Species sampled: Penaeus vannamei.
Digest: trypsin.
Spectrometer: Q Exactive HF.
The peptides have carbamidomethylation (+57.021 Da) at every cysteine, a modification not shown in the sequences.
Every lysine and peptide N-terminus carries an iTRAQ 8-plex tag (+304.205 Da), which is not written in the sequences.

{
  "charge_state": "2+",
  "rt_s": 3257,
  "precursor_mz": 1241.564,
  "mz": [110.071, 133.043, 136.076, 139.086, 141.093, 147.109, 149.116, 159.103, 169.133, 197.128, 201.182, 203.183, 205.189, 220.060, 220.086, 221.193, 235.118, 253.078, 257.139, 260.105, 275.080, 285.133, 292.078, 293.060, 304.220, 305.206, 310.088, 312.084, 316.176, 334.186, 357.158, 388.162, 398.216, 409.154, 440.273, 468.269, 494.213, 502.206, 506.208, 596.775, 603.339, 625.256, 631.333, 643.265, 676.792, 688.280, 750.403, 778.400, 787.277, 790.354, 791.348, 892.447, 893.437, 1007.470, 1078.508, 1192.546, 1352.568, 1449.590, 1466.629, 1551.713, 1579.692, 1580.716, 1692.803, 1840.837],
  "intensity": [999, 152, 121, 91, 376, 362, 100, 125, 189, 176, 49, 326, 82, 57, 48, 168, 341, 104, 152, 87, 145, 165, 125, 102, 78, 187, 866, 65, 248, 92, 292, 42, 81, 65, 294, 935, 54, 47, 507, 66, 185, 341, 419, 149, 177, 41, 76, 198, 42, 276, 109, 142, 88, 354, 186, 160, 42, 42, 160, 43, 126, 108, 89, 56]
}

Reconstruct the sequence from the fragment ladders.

The uncharged mass of the precursor at m/z 1241.564 (2+) is 2481.113 Da.

Starting from water plus a proton (19.018), the y series reads from the C-terminus:
y2 310.088: +291.070 = a gap (could be C(+57.02) + M, in either order)
y3 409.154: +99.066 = V
y4 506.208: +97.054 = P
y5 643.265: +137.057 = H
Difference between MH+ and the last y ion: 1838.86 = a gap of unknown composition

b series, read from the N-terminus, beginning at a proton (1.007):
b1 468.269: +467.262 = Y with the terminal +304.21
b2 631.333: +163.064 = Y
b3 778.400: +147.067 = F
b4 892.447: +114.047 = N
b5 1007.470: +115.023 = D
b6 1078.508: +71.038 = A
b7 1192.546: +114.038 = N
b8 1352.568: +160.022 = C(+57.02)
b9 1466.629: +114.061 = N
b11 1692.803: +226.174 = a mass that would fit L/I + L/I

Joining the ladders at b 1692.803 and y 643.265: 147.06 = F

So far the sequence reads YYFNDANCN<226.174>FHPV<291.070>, with masses in place of the unread parts.

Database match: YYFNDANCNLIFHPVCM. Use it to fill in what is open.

Gap 226.174 -> LI (226.168)
Gap 291.070 -> C[Carbamidomethyl]M (291.071)
Its calculated mass is 2481.122 Da, and the precursor gives 2481.113.

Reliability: 0.99
Matched peaks:
310.09: y2
409.15: y3
506.21: y4
643.27: y5
468.27: b1
631.33: b2
778.40: b3
892.45: b4
1007.47: b5
1078.51: b6
1192.55: b7
1352.57: b8
1466.63: b9
1579.69: b10
1692.80: b11
292.08: y2-H2O
1449.59: b9-NH3
440.27: a1
603.34: a2
750.40: a3
1551.71: a10
169.13: internal PV-CO
197.13: internal PV
235.12: internal HP
257.14: internal FH-CO
260.11: internal VC
275.08: internal NC
285.13: internal FH
334.19: internal HPV
357.16: internal PVC
388.16: internal CNL
398.22: internal IFH
494.21: internal HPVC
502.21: internal NCNL
110.07: imm(H)
133.04: imm(C(cam))
136.08: imm(Y)